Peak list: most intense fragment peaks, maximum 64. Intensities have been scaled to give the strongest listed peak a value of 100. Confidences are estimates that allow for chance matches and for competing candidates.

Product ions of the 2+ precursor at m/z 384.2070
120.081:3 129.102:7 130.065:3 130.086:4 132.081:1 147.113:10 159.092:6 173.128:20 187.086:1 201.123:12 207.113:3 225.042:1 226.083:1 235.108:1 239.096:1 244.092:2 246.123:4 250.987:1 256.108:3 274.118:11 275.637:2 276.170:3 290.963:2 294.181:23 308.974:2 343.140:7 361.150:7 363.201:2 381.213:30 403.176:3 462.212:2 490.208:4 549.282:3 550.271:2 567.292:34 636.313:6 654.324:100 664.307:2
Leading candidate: ISWSFK - high
PTMs: none
Theoretical neutral mass: 766.4014 Da
Precursor mass error: -2.5 ppm
Share of listed intensity explained: 91%
Backbone bonds with an ion: 5 of 5
Source protein: Ribonuclease P protein subunit p40 (RPP40, O75818)
Taxon: Homo sapiens
Measured neutral mass: 766.399 Da
Stretches of unproven order: none
Identified fragments: imm. F (120.081), y1-H2O (129.102), y1-NH3 (130.086), y1 (147.113), imm. W (159.092), a2 (173.128), b2 (201.123), int SF-CO (207.113), int SF (235.108), int SW-CO (246.123), int SW-H2O (256.108), int SW (274.118), y4-NH3^2+ (275.637), y2-H2O (276.170), y2 (294.181), int SWS-H2O (343.140), int SWS (361.150), y3-H2O (363.201), y3 (381.213), y4-H2O (549.282), y4-NH3 (550.271), y4 (567.292), y5-H2O (636.313), y5 (654.324)

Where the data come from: The specimen is from Homo sapiens. Cleavage enzyme: trypsin. Fragmentation type: HCD.